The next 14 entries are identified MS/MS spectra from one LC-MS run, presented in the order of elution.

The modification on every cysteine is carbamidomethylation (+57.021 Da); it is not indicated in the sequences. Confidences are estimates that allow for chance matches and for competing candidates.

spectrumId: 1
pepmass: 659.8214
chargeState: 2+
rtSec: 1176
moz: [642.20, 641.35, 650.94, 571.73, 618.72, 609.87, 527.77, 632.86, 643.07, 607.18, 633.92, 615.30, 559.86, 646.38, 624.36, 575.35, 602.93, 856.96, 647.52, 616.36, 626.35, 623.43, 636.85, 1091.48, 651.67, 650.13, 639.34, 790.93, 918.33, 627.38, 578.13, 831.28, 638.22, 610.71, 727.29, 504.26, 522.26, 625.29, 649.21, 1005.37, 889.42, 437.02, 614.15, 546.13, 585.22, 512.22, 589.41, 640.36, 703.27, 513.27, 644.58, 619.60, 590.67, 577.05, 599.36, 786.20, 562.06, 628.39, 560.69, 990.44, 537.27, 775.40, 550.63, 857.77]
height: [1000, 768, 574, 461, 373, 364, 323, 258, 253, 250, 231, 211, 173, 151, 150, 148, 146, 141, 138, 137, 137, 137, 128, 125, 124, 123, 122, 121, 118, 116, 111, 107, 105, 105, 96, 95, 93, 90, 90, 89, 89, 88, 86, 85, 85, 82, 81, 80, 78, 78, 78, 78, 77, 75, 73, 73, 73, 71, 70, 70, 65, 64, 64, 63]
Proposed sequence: NLTTNEAANQSR
Conf.: 0.90
Next best: none in contention
Formula: C51H87N19O22
Monoisotopic mass: 1317.6273 Da
Precursor mass error: +0.7 ppm
Residues whose order the peaks leave open: N9-R12
Peak labels: y4 = 504.26 | y5 = 575.35 | y6 = 646.38 | y7 = 775.40 | y8 = 889.42 | y9 = 990.44 | y10 = 1091.48 | y11^2 = 602.93 | b7-NH3 = 727.29 | parent-H2O^2 = 650.94

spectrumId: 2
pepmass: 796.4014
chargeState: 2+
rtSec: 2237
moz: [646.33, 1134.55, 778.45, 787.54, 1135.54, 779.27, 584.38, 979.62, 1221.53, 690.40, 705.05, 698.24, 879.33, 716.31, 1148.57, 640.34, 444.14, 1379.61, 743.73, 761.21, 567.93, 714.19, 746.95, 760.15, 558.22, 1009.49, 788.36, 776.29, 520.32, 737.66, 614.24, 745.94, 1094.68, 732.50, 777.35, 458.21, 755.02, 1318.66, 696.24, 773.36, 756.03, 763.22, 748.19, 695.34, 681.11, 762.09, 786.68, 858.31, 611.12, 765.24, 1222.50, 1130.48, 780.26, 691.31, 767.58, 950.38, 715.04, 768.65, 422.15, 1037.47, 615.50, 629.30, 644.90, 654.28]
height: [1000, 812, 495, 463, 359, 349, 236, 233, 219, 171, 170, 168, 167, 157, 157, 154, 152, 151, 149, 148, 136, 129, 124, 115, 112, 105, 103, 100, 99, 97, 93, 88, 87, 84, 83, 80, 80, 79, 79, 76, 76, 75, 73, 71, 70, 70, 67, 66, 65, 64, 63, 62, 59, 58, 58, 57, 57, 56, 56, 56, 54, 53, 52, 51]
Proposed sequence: VLSASPSAYSANPEAK
Conf.: 0.99
Next best: none in contention
Formula: C69H110N18O25
Monoisotopic mass: 1590.7890 Da
Precursor mass error: -0.4 ppm
Residues whose order the peaks leave open: S3-A4, P13-K16
Peak labels: y4 = 444.14 | y5 = 558.22 | y6 = 629.30 | y7 = 716.31 | y8 = 879.33 | y9 = 950.38 | y10 = 1037.47 | y11 = 1134.55 | y11^2 = 567.93 | y12 = 1221.53 | y14 = 1379.61 | y14^2 = 690.40 | y15^2 = 746.95 | b5 = 458.21 | b12 = 1148.57 | y7-H2O = 698.24 | b8-H2O = 695.34 | b9-H2O = 858.31 | b12-H2O = 1130.48 | a7 = 614.24 | parent-H2O^2 = 787.54 | y11 iso1 = 1135.54 | y12 iso1 = 1222.50

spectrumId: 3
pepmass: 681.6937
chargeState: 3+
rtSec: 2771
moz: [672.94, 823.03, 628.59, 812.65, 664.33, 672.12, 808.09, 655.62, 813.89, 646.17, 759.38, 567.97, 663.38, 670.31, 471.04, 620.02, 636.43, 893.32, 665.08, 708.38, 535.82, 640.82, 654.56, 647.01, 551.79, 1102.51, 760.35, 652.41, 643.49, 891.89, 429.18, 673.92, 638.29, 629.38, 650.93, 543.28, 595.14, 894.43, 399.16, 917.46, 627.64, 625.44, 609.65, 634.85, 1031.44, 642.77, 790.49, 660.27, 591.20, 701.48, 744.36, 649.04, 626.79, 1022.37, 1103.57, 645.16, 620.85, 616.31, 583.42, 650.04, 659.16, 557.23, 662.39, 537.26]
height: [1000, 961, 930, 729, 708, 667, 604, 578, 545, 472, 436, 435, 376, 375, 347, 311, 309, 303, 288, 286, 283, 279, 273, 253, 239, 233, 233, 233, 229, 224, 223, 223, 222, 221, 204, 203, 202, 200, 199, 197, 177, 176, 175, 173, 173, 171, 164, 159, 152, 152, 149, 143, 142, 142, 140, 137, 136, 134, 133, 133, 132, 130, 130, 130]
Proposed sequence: GNKVPLYGSGPTLMAQPAGGK
Conf.: 0.90
Next best: none in contention
Formula: C90H147N25O27S
Monoisotopic mass: 2042.0619 Da
Precursor mass error: -1.3 ppm
Residues whose order the peaks leave open: G1-V4, P5-Y7, G8-L13, P17-A18, G19-K21
Peak labels: y5 = 429.18 | y6 = 557.23 | y7 = 628.59 | y8 = 759.38 | y14^2 = 636.43 | y17^2 = 823.03 | b4 = 399.16 | b13^2 = 642.77 | b14^2 = 708.38 | b16^2 = 808.09 | b18^2 = 891.89 | y11^2 or b11^2 = 535.82 | b15^2 or a7 = 744.36 | y8 iso1 = 760.35

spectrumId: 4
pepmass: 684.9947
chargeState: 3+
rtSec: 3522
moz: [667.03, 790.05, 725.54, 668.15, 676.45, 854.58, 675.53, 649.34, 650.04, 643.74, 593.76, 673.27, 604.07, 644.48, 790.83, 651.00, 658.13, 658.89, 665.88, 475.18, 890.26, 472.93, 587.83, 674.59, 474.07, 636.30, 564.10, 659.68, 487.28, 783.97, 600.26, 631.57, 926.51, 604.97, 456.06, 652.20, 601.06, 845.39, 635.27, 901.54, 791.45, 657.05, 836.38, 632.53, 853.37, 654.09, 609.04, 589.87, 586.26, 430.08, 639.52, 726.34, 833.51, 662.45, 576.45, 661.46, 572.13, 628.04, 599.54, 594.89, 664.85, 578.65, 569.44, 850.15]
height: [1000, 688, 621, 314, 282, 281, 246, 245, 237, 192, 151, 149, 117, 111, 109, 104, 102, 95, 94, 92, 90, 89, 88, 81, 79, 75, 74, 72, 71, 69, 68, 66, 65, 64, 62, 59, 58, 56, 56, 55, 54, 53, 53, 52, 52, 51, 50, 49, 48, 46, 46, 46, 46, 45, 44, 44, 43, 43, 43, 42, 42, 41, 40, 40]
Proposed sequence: (pyro)-QYAEEYDAQDKELVQLK
Conf.: 0.95
Next best: none in contention
Formula: C91H137N21O33
Monoisotopic mass: 2051.9688 Da
Precursor mass error: -3.2 ppm
Residues whose order the peaks leave open: Q1-Y2, D7-L13, V14-K17
Peak labels: y4 = 487.28 | y11^2 = 643.74 | y12^2 = 725.54 | y13^2 = 790.05 | y14^2 = 854.58 | y15^2 = 890.26 | y15^3 = 593.76 | b4 = 475.18 | b5 = 604.07

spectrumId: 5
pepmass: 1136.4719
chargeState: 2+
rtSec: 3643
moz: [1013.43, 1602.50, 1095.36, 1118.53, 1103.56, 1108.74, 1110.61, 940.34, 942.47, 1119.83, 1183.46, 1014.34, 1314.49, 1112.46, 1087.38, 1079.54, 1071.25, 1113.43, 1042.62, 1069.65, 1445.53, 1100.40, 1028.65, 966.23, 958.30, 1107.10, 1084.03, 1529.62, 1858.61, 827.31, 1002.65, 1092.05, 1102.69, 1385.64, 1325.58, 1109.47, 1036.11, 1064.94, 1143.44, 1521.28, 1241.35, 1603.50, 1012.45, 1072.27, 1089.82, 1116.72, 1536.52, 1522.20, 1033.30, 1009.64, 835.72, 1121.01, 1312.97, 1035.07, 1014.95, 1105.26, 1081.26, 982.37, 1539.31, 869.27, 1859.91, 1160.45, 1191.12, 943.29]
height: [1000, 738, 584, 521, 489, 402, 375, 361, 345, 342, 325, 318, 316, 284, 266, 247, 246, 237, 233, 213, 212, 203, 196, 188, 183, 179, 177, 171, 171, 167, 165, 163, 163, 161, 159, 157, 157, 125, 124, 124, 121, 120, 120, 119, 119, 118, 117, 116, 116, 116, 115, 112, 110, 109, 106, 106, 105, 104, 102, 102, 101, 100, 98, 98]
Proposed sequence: EQGVNEDDAMAVADMEYGAEK
Conf.: 0.90
Next best: none in contention
Formula: C92H142N24O39S2
Monoisotopic mass: 2270.9307 Da
Precursor mass error: -0.7 ppm
Residues whose order the peaks leave open: E1-V4, N5-D8, M15-K21
Peak labels: y7 = 827.31 | y8 = 942.47 | y9 = 1013.43 | y10 = 1112.46 | y11 = 1183.46 | y12 = 1314.49 | y13 = 1385.64 | y17 = 1858.61 | b9 = 958.30 | b11 = 1160.45 | b14 = 1445.53 | b8-H2O = 869.27 | b9-H2O = 940.34 | b11-NH3 = 1143.44 | y8 iso1 = 943.29 | y9 iso1 = 1014.34 | y10 iso1 = 1113.43

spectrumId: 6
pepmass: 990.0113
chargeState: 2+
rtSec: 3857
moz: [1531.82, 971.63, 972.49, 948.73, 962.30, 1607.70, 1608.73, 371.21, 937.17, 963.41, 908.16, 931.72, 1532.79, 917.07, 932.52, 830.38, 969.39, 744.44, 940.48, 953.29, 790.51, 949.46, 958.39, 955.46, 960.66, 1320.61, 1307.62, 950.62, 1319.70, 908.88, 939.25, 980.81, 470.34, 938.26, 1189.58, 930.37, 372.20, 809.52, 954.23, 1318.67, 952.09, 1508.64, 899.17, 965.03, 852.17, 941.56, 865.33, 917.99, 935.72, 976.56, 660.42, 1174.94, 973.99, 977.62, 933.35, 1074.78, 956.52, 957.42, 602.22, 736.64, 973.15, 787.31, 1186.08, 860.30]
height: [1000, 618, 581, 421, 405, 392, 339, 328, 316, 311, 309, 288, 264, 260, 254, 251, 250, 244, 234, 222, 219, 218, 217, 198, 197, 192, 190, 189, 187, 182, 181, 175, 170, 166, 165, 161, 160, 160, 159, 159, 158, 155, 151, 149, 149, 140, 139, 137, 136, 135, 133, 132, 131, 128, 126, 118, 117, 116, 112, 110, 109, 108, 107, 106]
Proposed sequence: YGVKPDAETLDMLNTIAK
Conf.: 0.98
Next best: none in contention
Formula: C87H143N21O29S
Monoisotopic mass: 1978.0081 Da
Precursor mass error: -0.0 ppm
Residues whose order the peaks leave open: Y1-V3, P5-D6, A7-E8, T9-D11, L13-A17
Peak labels: y7 = 790.51 | y12 = 1319.70 | y14 = 1531.82 | y15^2 = 830.38 | b6 = 660.42 | b8 = 860.30 | b11 = 1189.58 | b12 = 1320.61 | b17^2 = 917.07 | parent-H2O^2 = 980.81 | y14 iso1 = 1532.79

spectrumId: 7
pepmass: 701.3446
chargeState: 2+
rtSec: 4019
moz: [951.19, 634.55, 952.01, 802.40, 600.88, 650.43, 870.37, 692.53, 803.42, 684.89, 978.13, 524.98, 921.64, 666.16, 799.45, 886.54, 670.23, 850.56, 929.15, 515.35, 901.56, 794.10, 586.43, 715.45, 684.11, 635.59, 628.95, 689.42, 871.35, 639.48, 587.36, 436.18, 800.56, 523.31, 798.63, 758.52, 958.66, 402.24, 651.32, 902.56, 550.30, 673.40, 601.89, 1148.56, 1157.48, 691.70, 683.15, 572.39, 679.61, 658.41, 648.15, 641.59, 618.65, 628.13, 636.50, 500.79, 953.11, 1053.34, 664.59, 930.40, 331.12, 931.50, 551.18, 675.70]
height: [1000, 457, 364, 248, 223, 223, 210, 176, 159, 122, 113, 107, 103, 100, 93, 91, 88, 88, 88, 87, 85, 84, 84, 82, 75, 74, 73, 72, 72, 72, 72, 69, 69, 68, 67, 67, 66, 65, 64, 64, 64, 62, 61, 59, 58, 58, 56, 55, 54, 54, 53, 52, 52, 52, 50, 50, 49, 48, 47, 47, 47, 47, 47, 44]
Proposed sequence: MLSSIAEFSGFGR
Conf.: 0.90
Next best: none in contention
Formula: C62H96N16O19S
Monoisotopic mass: 1400.6758 Da
Precursor mass error: -0.8 ppm
Residues whose order the peaks leave open: M1-L2, S3-I5, G10-R13
Peak labels: y4 = 436.18 | y5 = 523.31 | y6 = 670.23 | y7 = 799.45 | y8 = 870.37 | y11 = 1157.48 | parent-H2O^2 = 692.53 | y8 iso1 = 871.35

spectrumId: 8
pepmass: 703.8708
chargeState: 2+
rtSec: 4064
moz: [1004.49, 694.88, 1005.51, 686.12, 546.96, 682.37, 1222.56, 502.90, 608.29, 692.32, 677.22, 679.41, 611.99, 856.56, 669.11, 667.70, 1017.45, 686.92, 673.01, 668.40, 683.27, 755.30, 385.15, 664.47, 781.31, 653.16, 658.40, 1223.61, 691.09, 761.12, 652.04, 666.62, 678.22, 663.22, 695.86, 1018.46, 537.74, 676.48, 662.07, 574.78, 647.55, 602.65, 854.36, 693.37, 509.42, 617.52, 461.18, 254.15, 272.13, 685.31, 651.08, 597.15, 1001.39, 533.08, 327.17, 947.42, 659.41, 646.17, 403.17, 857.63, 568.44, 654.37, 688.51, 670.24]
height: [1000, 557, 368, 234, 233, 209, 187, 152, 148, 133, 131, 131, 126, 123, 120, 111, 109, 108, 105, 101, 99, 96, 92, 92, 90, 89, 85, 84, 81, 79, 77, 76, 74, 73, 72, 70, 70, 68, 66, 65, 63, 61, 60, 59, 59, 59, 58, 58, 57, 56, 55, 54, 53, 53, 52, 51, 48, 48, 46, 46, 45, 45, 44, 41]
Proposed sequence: LASMPDIAFSIGGK
Conf.: 0.99
Next best: none in contention
Formula: C63H103N15O19S
Monoisotopic mass: 1405.7275 Da
Precursor mass error: -0.3 ppm
Residues whose order the peaks leave open: L1-A2, P5-I7, S10-K14
Peak labels: y5 = 461.18 | y6 = 608.29 | y7 = 679.41 | y10 = 1004.49 | y10^2 = 502.90 | y11^2 = 568.44 | y12 = 1222.56 | y12^2 = 611.99 | b3 = 272.13 | b4 = 403.17 | b3-H2O = 254.15 | b4-H2O = 385.15 | b6-H2O = 597.15 | b8-H2O = 781.31 | parent-H2O^2 = 694.88 | y10 iso1 = 1005.51 | y12 iso1 = 1223.61

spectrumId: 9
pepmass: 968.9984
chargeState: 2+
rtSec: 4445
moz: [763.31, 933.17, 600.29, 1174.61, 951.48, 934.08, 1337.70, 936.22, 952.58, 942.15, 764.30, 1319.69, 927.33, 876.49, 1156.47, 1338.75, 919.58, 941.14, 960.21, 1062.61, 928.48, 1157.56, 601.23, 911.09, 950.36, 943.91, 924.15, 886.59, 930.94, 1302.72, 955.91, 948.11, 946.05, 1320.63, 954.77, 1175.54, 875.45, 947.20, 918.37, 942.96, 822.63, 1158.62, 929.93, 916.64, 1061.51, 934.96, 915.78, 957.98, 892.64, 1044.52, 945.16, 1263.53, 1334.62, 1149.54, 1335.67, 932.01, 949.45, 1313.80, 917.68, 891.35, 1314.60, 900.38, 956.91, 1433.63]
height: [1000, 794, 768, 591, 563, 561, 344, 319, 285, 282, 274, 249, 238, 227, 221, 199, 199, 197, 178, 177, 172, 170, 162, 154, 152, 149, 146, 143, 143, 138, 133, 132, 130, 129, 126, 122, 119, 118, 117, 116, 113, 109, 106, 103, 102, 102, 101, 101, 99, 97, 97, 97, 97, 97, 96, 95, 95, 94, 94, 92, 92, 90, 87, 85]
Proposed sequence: GTVVFVANSWIYPNVDR
Conf.: 0.99
Next best: none in contention
Formula: C90H133N23O25
Monoisotopic mass: 1935.9843 Da
Precursor mass error: -1.1 ppm
Residues whose order the peaks leave open: G1-F5, P13-R17
Peak labels: y5 = 600.29 | y6 = 763.31 | y7 = 876.49 | y8 = 1062.61 | y9 = 1149.54 | y10 = 1263.53 | y11 = 1334.62 | y12 = 1433.63 | b9 = 875.45 | b10 = 1061.51 | b11 = 1174.61 | b12 = 1337.70 | b12-H2O = 1319.69 | b10-NH3 or y8-H2O = 1044.52 | parent-H2O^2 = 960.21 | y5 iso1 = 601.23 | y6 iso1 = 764.30 | b11 iso1 = 1175.54 | y11 iso1 = 1335.67 | b12 iso1 = 1338.75

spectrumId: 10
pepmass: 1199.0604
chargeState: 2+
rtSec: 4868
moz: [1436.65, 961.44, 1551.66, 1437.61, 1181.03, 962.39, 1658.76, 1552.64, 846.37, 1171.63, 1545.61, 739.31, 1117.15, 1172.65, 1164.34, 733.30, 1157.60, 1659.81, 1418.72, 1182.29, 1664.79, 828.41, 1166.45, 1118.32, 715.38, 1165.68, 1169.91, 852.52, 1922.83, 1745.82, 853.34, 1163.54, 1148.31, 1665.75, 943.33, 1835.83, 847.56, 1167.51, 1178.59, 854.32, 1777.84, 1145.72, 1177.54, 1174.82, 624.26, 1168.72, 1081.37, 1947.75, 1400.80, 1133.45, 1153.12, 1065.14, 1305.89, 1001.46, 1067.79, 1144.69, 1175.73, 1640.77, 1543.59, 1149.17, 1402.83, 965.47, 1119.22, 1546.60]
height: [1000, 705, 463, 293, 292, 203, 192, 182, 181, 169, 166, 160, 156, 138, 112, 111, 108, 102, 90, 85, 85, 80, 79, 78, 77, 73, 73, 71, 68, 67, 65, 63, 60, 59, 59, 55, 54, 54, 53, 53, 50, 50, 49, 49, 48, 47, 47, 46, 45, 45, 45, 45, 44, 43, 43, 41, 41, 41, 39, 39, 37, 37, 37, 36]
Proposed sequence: VCCLSILDPGDSDIISTTTTTQ
Conf.: 0.90
Next best: none in contention
Formula: C98H165N25O40S2
Monoisotopic mass: 2396.1087 Da
Precursor mass error: -1.0 ppm
Residues whose order the peaks leave open: V1-S5, P9-D13, T19-Q22
Peak labels: y7 = 739.31 | y8 = 852.52 | y9 = 965.47 | y14 = 1436.65 | y15 = 1551.66 | y16 = 1664.79 | y17 = 1777.84 | b6 = 733.30 | b7 = 846.37 | b8 = 961.44 | b14 = 1545.61 | b15 = 1658.76 | b16 = 1745.82 | b18 = 1947.75 | y14-H2O = 1418.72 | b6-H2O = 715.38 | b7-H2O = 828.41 | b8-H2O = 943.33 | b15-H2O = 1640.77 | b7 iso1 = 847.56 | b8 iso1 = 962.39 | y14 iso1 = 1437.61 | b14 iso1 = 1546.60 | y15 iso1 = 1552.64 | b15 iso1 = 1659.81 | y16 iso1 = 1665.75

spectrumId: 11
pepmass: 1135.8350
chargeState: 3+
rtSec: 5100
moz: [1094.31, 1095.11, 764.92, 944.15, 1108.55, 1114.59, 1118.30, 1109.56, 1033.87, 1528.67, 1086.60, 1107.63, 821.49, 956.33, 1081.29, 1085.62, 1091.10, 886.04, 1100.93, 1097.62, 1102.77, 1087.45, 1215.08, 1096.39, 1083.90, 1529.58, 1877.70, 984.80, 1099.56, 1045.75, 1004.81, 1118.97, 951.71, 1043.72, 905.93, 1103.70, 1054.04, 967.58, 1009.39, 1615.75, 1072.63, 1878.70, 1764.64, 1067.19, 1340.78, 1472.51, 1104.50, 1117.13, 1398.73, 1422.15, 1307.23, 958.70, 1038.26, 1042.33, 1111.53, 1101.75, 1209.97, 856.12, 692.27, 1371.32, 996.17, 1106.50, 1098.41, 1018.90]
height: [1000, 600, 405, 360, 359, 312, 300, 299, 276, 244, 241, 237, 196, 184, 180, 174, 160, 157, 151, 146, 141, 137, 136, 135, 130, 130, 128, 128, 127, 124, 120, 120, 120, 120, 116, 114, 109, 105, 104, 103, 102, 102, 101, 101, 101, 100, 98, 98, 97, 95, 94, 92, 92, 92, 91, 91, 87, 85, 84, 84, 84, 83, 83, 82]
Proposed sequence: LDDPGSEEDEQGEAYELPAFQEYTFEQLR
Conf.: 0.90
Next best: none in contention
Formula: C149H213N35O57
Monoisotopic mass: 3404.4845 Da
Precursor mass error: -0.4 ppm
Residues whose order the peaks leave open: L1-A14, P18-Q21, F25-R29
Peak labels: y5 = 692.27 | y7 = 956.33 | y8 = 1085.62 | y12 = 1528.67 | y12^2 = 764.92 | y13^2 = 821.49 | y14^2 = 886.04 | y15^2 = 967.58 | b14 = 1472.51 | b16 = 1764.64 | b17 = 1877.70 | b23^2 = 1307.23 | b25-H2O^2 = 1422.15 | y12 iso1 = 1529.58 | b17 iso1 = 1878.70

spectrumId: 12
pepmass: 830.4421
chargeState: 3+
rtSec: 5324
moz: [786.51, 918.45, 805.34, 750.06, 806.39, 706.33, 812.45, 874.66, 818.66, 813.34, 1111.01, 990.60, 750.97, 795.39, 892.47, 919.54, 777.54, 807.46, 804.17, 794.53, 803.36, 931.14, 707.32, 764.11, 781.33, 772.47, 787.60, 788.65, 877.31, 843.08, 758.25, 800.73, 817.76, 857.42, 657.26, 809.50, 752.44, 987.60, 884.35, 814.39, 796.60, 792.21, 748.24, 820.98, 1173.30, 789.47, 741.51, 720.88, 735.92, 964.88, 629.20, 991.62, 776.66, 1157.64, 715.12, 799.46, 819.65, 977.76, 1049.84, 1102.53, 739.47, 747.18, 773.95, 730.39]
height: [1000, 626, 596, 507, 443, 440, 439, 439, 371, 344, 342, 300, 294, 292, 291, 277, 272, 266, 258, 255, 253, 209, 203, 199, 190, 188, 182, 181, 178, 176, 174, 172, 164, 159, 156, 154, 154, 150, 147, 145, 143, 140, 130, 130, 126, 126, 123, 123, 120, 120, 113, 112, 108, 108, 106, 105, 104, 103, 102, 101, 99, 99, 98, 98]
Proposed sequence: NLTNDVTVADTVTNIIVPTFDVK
Conf.: 0.90
Next best: none in contention
Formula: C110H181N27O38
Monoisotopic mass: 2488.3061 Da
Precursor mass error: -0.6 ppm
Residues whose order the peaks leave open: N1-V6, D10-I15, P18-K23
Peak labels: y6 = 706.33 | y7 = 805.34 | y8 = 918.45 | y14^2 = 781.33 | b6 = 657.26 | b7 = 758.25 | b8 = 857.42 | b15^2 = 786.51 | b16^2 = 843.08 | b17^2 = 892.47 | y6 iso1 = 707.32 | y8 iso1 = 919.54

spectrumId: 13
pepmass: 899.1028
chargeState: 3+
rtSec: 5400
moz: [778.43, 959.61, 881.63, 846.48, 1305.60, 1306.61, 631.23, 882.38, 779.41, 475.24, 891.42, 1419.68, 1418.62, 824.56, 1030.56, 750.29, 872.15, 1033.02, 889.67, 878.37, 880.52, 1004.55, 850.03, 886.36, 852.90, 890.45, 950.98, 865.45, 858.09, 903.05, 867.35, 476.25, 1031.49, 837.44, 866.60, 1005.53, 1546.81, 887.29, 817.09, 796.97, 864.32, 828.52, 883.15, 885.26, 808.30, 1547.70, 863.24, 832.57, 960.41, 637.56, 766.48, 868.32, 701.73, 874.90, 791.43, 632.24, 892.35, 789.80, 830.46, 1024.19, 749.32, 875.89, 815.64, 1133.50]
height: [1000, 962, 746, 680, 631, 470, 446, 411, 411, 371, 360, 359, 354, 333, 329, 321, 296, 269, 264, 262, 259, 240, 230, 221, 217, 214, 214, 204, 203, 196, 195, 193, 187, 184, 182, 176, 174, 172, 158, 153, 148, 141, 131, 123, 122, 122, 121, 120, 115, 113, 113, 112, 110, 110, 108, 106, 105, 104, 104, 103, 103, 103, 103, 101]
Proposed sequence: LTICEGGDGTESSLGDVLIFPDMIR
Conf.: 0.90
Next best: none in contention
Formula: C115H187N29O41S2
Monoisotopic mass: 2694.2881 Da
Precursor mass error: -0.6 ppm
Residues whose order the peaks leave open: L1-E11, S12-D16, V17-L18, P21-R25
Peak labels: y5 = 631.23 | y6 = 778.43 | y7 = 891.42 | b11 = 1133.50 | b16^2 = 796.97 | b18^2 = 903.05 | b19^2 = 959.61 | b20^2 = 1033.02 | b20-H2O^2 = 1024.19 | b17-H2O^2 or y15-H2O^2 = 837.44 | y8 or b10 = 1004.55 | y5 iso1 = 632.24 | y6 iso1 = 779.41 | y7 iso1 = 892.35

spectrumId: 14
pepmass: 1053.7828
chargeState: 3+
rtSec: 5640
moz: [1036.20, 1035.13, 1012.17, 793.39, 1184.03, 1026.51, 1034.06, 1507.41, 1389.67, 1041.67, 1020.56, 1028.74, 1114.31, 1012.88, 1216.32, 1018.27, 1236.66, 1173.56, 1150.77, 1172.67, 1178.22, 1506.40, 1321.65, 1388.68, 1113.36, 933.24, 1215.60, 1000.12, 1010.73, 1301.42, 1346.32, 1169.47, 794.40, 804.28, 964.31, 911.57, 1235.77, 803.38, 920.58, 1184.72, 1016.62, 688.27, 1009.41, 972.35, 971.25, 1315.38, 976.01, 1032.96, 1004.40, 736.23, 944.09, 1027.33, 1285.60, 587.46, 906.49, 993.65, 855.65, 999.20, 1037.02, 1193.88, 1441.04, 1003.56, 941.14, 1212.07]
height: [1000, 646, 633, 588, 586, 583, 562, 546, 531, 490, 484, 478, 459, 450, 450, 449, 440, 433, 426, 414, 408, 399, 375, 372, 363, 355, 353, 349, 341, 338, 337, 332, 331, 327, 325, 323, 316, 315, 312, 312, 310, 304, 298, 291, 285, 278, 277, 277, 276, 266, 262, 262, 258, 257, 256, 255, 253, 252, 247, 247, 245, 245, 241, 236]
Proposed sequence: DGGGNDGDGGGEDDYEEAEFGPLLGFSEVVR
Conf.: 0.90
Next best: none in contention
Formula: C133H191N35O55
Monoisotopic mass: 3158.3225 Da
Precursor mass error: +1.3 ppm
Residues whose order the peaks leave open: D1-D8, G9-A18, G21-L23, F26-R31
Peak labels: y6 = 736.23 | y7 = 793.39 | y8 = 906.49 | y11 = 1173.56 | y11^2 = 587.46 | y23^2 = 1236.66 | b8 = 688.27 | b18^2 = 855.65 | b19^2 = 920.58 | b20^2 = 993.65 | b24^2 = 1184.03 | b12-NH3 or y17^2 = 971.25 | y7 iso1 = 794.40

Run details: Digest: trypsin. Peptide fragmentation: CID. MS2 resolution: low (0.5 m/z tolerance).